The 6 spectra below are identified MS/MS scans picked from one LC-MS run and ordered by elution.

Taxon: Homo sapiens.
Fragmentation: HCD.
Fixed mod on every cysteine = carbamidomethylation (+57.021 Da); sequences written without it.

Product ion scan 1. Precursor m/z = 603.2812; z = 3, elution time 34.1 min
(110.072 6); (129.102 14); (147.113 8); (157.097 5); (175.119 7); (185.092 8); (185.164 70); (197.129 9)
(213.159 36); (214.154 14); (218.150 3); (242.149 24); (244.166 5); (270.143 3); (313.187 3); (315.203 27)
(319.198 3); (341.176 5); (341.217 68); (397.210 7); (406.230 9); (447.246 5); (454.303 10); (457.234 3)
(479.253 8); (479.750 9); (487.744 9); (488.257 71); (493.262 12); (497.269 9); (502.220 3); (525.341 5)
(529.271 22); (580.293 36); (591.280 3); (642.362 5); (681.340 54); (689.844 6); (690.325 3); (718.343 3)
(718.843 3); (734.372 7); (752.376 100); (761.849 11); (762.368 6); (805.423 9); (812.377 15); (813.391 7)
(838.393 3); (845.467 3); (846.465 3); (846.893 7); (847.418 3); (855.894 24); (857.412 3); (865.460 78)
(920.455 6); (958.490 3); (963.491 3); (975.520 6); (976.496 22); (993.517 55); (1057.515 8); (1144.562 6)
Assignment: PSTSGPHSHDYLPQER
Est. probability: 90%
Lower-ranked matches: nothing close
Share of listed intensity explained: 14%; From protein: Helicase MOV-10 (MOV10, Q9HCE1); Taxon: Homo sapiens; Observed mass: 1806.822 Da; Residues whose order the peaks leave open: G5-S8, P13-E15
What each peak is: imm. H at 110.072, a2 at 157.097, y1 at 175.119, b2 at 185.092, b10++ at 502.220, y4 at 529.271, y5 at 642.362, y12++ at 718.343, y12++ isotope at 718.843, y13++ at 761.849, y6 at 805.423, y14++ at 812.377, y15-H2O++ at 846.893, y15++ at 855.894, y7 at 920.455, y8 at 1057.515

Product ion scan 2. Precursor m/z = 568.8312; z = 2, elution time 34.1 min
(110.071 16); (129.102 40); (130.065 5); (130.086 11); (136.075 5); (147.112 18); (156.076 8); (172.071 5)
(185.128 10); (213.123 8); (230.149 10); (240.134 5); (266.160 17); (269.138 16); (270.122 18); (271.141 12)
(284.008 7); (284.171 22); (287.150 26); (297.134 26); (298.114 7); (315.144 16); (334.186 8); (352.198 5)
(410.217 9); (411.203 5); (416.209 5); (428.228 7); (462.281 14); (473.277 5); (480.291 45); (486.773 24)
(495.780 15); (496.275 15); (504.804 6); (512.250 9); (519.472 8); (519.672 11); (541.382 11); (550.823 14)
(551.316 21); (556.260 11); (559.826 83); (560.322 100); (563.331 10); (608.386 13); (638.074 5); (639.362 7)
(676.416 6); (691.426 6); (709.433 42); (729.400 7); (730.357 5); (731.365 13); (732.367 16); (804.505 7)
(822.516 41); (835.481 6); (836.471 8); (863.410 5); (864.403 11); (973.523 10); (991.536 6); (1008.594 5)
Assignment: QWITKPVHK
Est. probability: 99%
Lower-ranked matches: nothing close
Share of listed intensity explained: 70%; From protein: Large ribosomal subunit protein eL15 (RPL15, P61313); Taxon: Homo sapiens; Observed mass: 1135.648 Da; Residues whose order the peaks leave open: P6-V7
What each peak is: imm. H at 110.071, y1-H2O at 129.102, y1-NH3 at 130.086, y1 at 147.112, int TK at 230.149, y2-H2O at 266.160, y2 at 284.171, a2 at 287.150, b2-H2O at 297.134, b2-NH3 at 298.114, b2 at 315.144, int PVH at 334.186, b3-H2O at 410.217, b3-NH3 at 411.203, b3 at 428.228, y4-H2O at 462.281, y4 at 480.291, b8-H2O++ at 486.773, b8++ at 495.780, y8++ at 504.804, b4-NH3 at 512.250, p-H2O++ at 559.826, p-NH3++ at 560.322, y5 at 608.386, b5-H2O at 639.362, y6-H2O at 691.426, y6 at 709.433, y7-H2O at 804.505, y7 at 822.516, b7-H2O at 835.481, b7-NH3 at 836.471, b8-NH3 at 973.523, y8 at 1008.594

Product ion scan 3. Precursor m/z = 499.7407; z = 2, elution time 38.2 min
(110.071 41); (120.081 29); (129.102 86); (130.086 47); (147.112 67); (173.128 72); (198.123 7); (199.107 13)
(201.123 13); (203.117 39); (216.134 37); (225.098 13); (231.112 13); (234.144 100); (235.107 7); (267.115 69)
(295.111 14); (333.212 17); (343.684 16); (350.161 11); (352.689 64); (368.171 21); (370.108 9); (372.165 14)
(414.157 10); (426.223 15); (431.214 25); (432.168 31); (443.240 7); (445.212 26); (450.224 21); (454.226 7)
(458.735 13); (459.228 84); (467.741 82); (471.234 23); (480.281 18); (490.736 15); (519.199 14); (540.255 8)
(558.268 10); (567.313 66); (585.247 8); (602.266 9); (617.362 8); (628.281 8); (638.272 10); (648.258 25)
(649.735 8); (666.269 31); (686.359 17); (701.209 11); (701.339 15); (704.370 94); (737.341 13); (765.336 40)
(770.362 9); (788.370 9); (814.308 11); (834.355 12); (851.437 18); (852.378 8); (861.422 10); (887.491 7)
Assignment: M[Oxidation]FHSFVSK
Est. probability: 99%
Lower-ranked matches: nothing close
Share of listed intensity explained: 73%; From protein: Suppressor of SWI4 1 homolog (PPAN, Q9NQ55); Taxon: Homo sapiens; Observed mass: 997.467 Da; Residues whose order the peaks leave open: none
What each peak is: imm. H at 110.071, imm. F at 120.081, y1-H2O at 129.102, y1-NH3 at 130.086, y1 at 147.112, y2-H2O at 216.134, int HS at 225.098, b2-CH4SO at 231.112, y2 at 234.144, int SF at 235.107, a2 at 267.115, b2 at 295.111, y3 at 333.212, y6-H2O++ at 343.684, y6++ at 352.689, b3-CH4SO at 368.171, int FHS at 372.165, b3-H2O at 414.157, y7++ at 426.223, b3 at 432.168, p-CH4SO++ at 467.741, int HSFV at 471.234, y4 at 480.281, p-H2O++ at 490.736, b4 at 519.199, y5 at 567.313, b5-CH4SO at 602.266, a5 at 638.272, b5-H2O at 648.258, b5 at 666.269, y6-H2O at 686.359, b6-CH4SO at 701.339, y6 at 704.370, a6 at 737.341, b6 at 765.336, b7-CH4SO at 788.370, b7-H2O at 834.355, y7 at 851.437

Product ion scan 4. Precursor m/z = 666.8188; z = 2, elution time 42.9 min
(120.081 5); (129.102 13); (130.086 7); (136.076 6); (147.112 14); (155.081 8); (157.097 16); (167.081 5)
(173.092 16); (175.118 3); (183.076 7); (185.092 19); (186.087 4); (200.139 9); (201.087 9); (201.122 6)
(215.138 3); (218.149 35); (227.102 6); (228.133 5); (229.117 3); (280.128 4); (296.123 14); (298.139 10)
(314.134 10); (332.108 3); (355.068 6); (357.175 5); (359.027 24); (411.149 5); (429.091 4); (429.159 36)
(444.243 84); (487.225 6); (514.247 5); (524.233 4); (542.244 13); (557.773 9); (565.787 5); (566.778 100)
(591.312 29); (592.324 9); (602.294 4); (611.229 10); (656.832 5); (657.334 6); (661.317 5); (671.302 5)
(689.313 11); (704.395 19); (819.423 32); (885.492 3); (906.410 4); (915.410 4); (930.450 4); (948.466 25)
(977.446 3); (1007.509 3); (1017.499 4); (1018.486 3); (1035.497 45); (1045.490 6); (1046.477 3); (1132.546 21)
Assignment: EAPSEDLFPEAK
Est. probability: 99%
Lower-ranked matches: nothing close
Share of listed intensity explained: 81%; From protein: Suppressor of SWI4 1 homolog (PPAN, Q9NQ55); Taxon: Homo sapiens; Observed mass: 1331.623 Da; Residues whose order the peaks leave open: P9-E10
What each peak is: imm. F at 120.081, y1-H2O at 129.102, y1-NH3 at 130.086, y1 at 147.112, int PS-CO at 157.097, int PS-H2O at 167.081, a2 at 173.092, b2-H2O at 183.076, int PS at 185.092, y2-H2O at 200.139, b2 at 201.087, y2-NH3 at 201.122, y2 at 218.149, int PE at 227.102, int DL at 229.117, b3-H2O at 280.128, int PSE-H2O at 296.123, b3 at 298.139, int PSE at 314.134, int SED at 332.108, int PSED at 429.159, y4 at 444.243, int PSEDL at 542.244, y10-H2O++ at 557.773, y10++ at 566.778, y5 at 591.312, y11++ at 602.294, b6-H2O at 611.229, int PSEDLF at 689.313, y6 at 704.395, y7 at 819.423, y8-H2O at 930.450, y8 at 948.466, y9 at 1035.497, y10 at 1132.546

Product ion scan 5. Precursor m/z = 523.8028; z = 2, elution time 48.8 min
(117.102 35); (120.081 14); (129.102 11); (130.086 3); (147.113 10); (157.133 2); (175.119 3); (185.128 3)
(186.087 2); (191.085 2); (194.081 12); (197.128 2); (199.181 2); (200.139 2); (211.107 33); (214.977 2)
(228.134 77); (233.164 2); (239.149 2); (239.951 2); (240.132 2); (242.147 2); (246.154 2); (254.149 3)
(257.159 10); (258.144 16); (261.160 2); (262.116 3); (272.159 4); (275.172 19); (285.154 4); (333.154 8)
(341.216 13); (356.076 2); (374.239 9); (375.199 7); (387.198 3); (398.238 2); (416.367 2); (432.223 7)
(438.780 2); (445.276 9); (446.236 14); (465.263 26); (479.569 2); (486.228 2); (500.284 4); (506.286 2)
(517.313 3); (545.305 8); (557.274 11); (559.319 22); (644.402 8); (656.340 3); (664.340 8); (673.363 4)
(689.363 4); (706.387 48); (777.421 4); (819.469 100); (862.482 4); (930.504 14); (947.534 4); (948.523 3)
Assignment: VQLFNAVQK
Est. probability: 99%
Lower-ranked matches: nothing close
Share of listed intensity explained: 73%; From protein: RRP15-like protein (RRP15, Q9Y3B9); Taxon: Homo sapiens; Observed mass: 1045.591 Da; Residues whose order the peaks leave open: none
What each peak is: imm. F at 120.081, y1-H2O at 129.102, y1-NH3 at 130.086, y1 at 147.113, int NA at 186.087, a2 at 200.139, b2-NH3 at 211.107, b2 at 228.134, int LF-CO at 233.164, int QL at 242.147, y2-H2O at 257.159, y2-NH3 at 258.144, int LF at 261.160, int FN at 262.116, y2 at 275.172, int NAV at 285.154, int FNA at 333.154, b3 at 341.216, y3 at 374.239, int LFN at 375.199, int FNAV at 432.223, y4 at 445.276, int LFNA at 446.236, y5 at 559.319, b6-NH3 at 656.340, b6 at 673.363, y6-NH3 at 689.363, y6 at 706.387, y7 at 819.469, y8-NH3 at 930.504, y8 at 947.534

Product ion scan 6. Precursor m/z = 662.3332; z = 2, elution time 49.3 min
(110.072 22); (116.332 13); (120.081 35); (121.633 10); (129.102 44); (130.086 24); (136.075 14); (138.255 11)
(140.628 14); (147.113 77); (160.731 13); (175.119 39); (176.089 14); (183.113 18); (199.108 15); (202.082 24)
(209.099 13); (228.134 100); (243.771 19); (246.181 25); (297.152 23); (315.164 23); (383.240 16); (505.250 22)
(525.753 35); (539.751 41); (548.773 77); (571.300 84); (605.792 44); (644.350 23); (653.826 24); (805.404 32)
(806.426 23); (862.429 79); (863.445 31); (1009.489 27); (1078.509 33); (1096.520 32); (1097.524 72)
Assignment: LNSFGPHGMHVK
Est. probability: 99%
Lower-ranked matches: nothing close
Share of listed intensity explained: 71%; From protein: Suppressor of SWI4 1 homolog (PPAN, Q9NQ55); Taxon: Homo sapiens; Observed mass: 1322.652 Da; Residues whose order the peaks leave open: P6-H7, G8-M9
What each peak is: imm. H at 110.072, imm. F at 120.081, y1-H2O at 129.102, y1-NH3 at 130.086, y1 at 147.113, int NS at 202.082, b2 at 228.134, y2 at 246.181, b3-H2O at 297.152, b3 at 315.164, y3 at 383.240, y9++ at 505.250, b10++ at 539.751, y10++ at 548.773, y5 at 571.300, y11++ at 605.792, p-NH3++ at 653.826, y7 at 805.404, y8 at 862.429, y9 at 1009.489, b10 at 1078.509, y10 at 1096.520